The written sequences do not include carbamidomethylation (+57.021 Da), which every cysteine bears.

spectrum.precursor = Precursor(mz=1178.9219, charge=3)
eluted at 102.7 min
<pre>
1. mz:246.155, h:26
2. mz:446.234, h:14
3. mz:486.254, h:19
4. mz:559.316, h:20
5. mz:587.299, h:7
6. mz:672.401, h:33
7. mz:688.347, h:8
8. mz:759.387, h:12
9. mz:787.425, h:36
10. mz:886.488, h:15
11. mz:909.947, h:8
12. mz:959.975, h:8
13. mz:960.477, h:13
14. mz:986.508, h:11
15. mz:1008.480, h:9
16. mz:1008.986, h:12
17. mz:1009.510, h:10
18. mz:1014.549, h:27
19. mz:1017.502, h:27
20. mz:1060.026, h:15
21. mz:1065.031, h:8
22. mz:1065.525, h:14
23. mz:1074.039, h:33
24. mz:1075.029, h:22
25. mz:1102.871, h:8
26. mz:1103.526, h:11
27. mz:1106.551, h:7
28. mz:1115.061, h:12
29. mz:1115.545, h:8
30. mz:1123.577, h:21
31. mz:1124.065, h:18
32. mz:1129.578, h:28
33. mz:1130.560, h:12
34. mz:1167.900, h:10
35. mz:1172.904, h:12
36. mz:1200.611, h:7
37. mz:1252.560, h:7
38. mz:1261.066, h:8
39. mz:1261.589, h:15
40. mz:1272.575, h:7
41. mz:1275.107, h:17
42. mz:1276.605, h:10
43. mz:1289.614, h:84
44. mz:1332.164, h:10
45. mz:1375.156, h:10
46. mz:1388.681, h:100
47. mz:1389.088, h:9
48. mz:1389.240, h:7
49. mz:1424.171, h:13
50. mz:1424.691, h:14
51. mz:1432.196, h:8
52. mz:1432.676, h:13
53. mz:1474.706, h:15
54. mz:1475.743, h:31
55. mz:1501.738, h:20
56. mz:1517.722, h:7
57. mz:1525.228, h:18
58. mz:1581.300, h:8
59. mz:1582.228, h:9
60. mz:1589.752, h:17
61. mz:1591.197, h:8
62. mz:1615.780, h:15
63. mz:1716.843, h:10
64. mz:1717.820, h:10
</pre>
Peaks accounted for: 246.16 is y(2); 446.23 is y(4); 559.32 is y(5); 672.40 is y(6); 787.43 is y(7); 886.49 is y(8); 1014.55 is y(9); 1129.58 is y(10); 1289.61 is y(11); 1388.68 is y(12); 1501.74 is y(13); 1615.78 is y(14); 1716.84 is y(15); 1275.11 is y(23) 2+; 1424.17 is y(26) 2+; 1474.71 is y(27) 2+; 1525.23 is y(28) 2+; 1589.75 is y(29) 2+; 1102.87 is y(30) 3+; 486.25 is b(4); 587.30 is b(5); 688.35 is b(6); 759.39 is b(7); 986.51 is b(9); 1475.74 is b(13); 909.95 is b(17) 2+; 960.48 is b(18) 2+; 1017.50 is b(19) 2+; 1074.04 is b(20) 2+; 1123.58 is b(21) 2+; 1432.20 is b(26) 2+; 1272.58 is y(11)-NH3; 1008.48 is b(19)-H2O 2+; 1008.99 is b(19)-NH3 2+; 1065.03 is b(20)-H2O 2+; 1065.53 is b(20)-NH3 2+; 1115.06 is b(21)-NH3 2+; 1252.56 is b(23)-NH3 2+; 1172.90 is precursor-H2O 3+
Proposed sequence: IDKETTANIGRFEGGTQTNIVCDQVDILAEAR
Probability correct: 0.99
Molecular formula: C148H244N44O54S
Monoisotopic mass: 3533.7420 Da
Error: +0.5 ppm
Bond coverage: 21 of 31
From protein: Deacylase (BATR1942_10265, A0ABM5LYL4)
Precursor neutral mass: 3533.744 Da
Residues the ladder does not order: I1-D2, N8-I9, G10-E13, G14-Q17, A29-E30, A31-R32

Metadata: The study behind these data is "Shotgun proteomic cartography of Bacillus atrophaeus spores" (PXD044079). The sample was prepared from Bacillus atrophaeus ATCC 9372. Recorded for this sample: strain: ATCC 9372; material: spores; extract: SDS-PAGE single band, trypsin digest. Proteins were proteolysed with trypsin. MS used: Q Exactive HF.